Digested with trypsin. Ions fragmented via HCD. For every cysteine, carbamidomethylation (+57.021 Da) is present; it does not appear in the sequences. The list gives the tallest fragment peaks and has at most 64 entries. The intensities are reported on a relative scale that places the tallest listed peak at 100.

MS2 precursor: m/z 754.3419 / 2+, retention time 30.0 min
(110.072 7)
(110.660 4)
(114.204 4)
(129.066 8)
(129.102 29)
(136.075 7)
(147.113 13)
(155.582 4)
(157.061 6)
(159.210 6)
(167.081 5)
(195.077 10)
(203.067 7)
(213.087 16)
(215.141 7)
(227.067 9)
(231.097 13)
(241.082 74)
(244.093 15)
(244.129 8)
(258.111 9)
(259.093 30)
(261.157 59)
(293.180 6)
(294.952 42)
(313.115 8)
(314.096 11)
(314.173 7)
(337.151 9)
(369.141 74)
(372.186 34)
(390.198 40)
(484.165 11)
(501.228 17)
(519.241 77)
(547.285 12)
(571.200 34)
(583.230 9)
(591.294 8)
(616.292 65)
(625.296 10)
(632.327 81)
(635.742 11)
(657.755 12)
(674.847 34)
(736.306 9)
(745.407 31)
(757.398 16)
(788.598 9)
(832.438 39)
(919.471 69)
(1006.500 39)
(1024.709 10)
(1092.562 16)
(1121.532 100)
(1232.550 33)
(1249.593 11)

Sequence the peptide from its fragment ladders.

For precursor m/z 754.3419 and charge 2+: neutral mass 1506.669 Da.

Reading the y ions from the C-terminus, with water plus a proton (19.018) as the start:
y1 147.113: +128.095 = K
y2 261.157: +114.044 = N
y3 390.198: +129.041 = E
y4 519.241: +129.043 = E
y5 632.327: +113.086 = L/I
y6 745.407: +113.080 = L/I
y7 832.438: +87.031 = S
y8 919.471: +87.033 = S
y9 1006.500: +87.029 = S
y10 1121.532: +115.032 = perhaps D
y11 1249.593: +128.061 = Q
From the last y ion to the whole peptide (MH+): 258.08 = perhaps E + E

Result: <gap 258.08>Q<gap 115.032>SSSLLEENK, incomplete where a mass is shown. L = Leu or Ile.

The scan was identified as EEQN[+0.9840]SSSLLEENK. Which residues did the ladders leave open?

Gap 258.08 -> EE (258.085)
Gap 115.032 -> N[+0.9840] (115.027)
The whole peptide comes to 1506.669 Da, against 1506.669 measured.

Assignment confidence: confident, 99%
Assignments:
129.102 y1-H2O
147.113 y1
203.067 int. N[+0.9840]S
231.097 a2
241.082 b2-H2O
244.093 int. QN[+0.9840]
244.129 y2-NH3
258.111 int. EQ
259.093 b2
261.157 y2
369.141 b3-H2O
372.186 y3-H2O
390.198 y3
484.165 b4-H2O
501.228 y4-H2O
519.241 y4
571.200 b5-H2O
616.292 y11-H2O++
625.296 y11++
632.327 y5
745.407 y6
832.438 y7
919.471 y8
1006.500 y9
1121.532 y10
1232.550 y11-NH3
1249.593 y11